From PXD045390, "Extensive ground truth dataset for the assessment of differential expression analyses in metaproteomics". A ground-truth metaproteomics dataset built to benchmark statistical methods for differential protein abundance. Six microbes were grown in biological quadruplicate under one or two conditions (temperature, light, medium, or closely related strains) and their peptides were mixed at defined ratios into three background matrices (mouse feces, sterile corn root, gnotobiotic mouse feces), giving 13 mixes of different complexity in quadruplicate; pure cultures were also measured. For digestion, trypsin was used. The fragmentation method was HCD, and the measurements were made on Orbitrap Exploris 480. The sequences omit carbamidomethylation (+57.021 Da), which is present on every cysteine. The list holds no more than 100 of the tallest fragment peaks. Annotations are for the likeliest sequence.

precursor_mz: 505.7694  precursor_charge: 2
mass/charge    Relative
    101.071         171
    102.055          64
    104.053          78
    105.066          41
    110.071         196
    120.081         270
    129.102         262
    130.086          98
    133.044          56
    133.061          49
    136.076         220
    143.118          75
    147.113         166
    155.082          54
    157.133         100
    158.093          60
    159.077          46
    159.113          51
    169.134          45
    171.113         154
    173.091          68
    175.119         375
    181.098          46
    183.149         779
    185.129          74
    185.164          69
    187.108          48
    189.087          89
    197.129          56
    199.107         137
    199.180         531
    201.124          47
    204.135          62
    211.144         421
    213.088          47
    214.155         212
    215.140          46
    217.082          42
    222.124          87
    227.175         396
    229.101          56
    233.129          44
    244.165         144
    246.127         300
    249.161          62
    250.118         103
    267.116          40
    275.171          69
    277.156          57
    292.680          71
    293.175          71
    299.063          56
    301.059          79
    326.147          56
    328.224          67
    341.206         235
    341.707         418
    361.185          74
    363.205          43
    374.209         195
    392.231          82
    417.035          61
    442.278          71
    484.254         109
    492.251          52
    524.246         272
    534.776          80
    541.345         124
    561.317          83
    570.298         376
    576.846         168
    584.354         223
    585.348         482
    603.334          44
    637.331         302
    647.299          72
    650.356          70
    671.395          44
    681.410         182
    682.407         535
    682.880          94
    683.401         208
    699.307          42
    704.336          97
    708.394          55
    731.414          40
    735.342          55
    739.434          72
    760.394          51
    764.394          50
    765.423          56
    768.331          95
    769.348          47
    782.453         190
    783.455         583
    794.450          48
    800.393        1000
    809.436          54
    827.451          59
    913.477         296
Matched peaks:
- y1 +R, 175.119
- y3 +AD, 361.185
- y4 +Y, 524.246
- y5 +I, 637.331
- y6 +Y, 800.393
- y7 +L, 913.477
- b2 +PL, 211.144
- b3 +Y, 374.209
- b5 +IY, 650.356
- y1-NH3, 158.093
- a2, 183.149
- immonium Y, 136.076
Putative peptide: PLYIYADR
Confidence in the match: 99%
Other candidates: nothing close
Chemical formula: C48H71N11O13
Matched intensity: 28%
Backbone bonds with an ion: 6 of 7
Observed mass: 1009.524 Da
Order taken from the database: A6-D7